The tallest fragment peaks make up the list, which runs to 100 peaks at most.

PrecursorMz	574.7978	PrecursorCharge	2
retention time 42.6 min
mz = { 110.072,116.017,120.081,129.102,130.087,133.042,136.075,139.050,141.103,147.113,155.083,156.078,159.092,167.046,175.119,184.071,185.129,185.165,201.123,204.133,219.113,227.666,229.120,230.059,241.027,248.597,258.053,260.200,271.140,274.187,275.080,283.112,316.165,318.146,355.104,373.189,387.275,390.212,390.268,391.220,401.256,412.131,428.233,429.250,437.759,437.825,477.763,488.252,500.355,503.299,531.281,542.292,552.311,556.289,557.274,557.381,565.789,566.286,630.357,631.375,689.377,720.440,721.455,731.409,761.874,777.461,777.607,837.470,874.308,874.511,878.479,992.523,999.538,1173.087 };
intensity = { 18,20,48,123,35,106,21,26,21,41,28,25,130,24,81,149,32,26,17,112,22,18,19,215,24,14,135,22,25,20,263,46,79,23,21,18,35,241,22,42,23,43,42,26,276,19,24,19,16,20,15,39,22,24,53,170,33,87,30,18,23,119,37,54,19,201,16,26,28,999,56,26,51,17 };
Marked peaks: 133.04 a1; 136.08 immonium Y; 155.08 int(PG); 175.12 y1; 258.05 b2-17; 274.19 y2; 275.08 b2; 318.15 int(PGY); 355.10 b3-17; 387.28 y3; 412.13 b4-17; 429.25 y8-17^2; 437.76 y8^2; 488.25 int(PGYGL); 500.36 y4; 557.38 y5; 565.79 p-18^2; 566.29 p-17^2; 720.44 y6; 777.46 y7; 874.51 y8
Suggested sequence: C[+57.0215]NPGYGLLVR, confident, 99%
Modifications: carbamidomethylation on C1; Calculated mass: 1147.5808 Da; Precursor mass error: +0.2 ppm; Cleavages seen: 8 of 9; Species: Homo sapiens; Neutral mass: 1147.581 Da; Order not fixed by the main ion series: C1-N2

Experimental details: Sample: Homo sapiens. Experimental condition: material: colon biopsy tissue; clinical group: severe ulcerative colitis; treatment: none (no infliximab history). The protease here was trypsin. Instrument: Orbitrap Exploris 480 (fragmentation by HCD).